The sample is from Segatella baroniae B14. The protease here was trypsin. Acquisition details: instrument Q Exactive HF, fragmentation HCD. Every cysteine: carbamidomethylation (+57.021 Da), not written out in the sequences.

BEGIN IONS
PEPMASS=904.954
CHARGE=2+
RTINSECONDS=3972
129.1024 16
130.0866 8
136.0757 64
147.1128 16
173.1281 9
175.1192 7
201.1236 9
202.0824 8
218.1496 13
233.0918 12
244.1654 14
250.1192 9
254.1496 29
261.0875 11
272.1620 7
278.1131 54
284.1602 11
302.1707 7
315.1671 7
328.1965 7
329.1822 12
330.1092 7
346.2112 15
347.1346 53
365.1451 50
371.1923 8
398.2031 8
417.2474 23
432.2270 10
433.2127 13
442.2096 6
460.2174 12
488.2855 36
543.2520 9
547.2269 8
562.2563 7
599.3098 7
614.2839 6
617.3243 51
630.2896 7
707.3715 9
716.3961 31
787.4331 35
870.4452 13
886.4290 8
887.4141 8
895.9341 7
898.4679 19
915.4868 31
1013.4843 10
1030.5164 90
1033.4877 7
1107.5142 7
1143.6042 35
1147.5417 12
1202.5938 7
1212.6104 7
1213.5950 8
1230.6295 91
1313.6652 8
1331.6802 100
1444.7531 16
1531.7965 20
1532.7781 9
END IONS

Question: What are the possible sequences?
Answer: YNSLTSLDQAVEAAQAK [0.99]

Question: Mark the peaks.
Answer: 1331.6802 -> y13+, 1230.6295 -> y12+, 1030.5164 -> y10+, 136.0757 -> immonium Y, 278.1131 -> b2+, 347.1346 -> b3-H2O+, 617.3243 -> y6+, 365.1451 -> b3+, 488.2855 -> y5+, 787.4331 -> y8+, 1143.6042 -> y11+, 915.4868 -> y9+, 716.3961 -> y7+, 417.2474 -> y4+, 1531.7965 -> y15+, 898.4679 -> y9-NH3+, 129.1024 -> y1-H2O+, 1444.7531 -> y14+, 147.1128 -> y1+, 346.2112 -> y3+, 218.1496 -> y2+, 329.1822 -> y3-NH3+, 460.2174 -> b4-H2O+, 261.0875 -> b2-NH3+, 284.1602 -> internal SLT-H2O, 1013.4843 -> y10-NH3+, 201.1236 -> y2-NH3+, 250.1192 -> a2+, 371.1923 -> internal AVEA, 202.0824 -> internal NS, 1213.5950 -> y12-NH3+, 130.0866 -> y1-NH3+, 1313.6652 -> y13-H2O+, 599.3098 -> y6-H2O+, 315.1671 -> internal NSL, 328.1965 -> y3-H2O+, 302.1707 -> internal SLT, 1212.6104 -> y12-H2O+, 562.2563 -> b5-NH3+

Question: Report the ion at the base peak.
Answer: m/z 1331.6802 = y13+; the last 13 residues (TSLDQAVEAAQAK), charge 1+.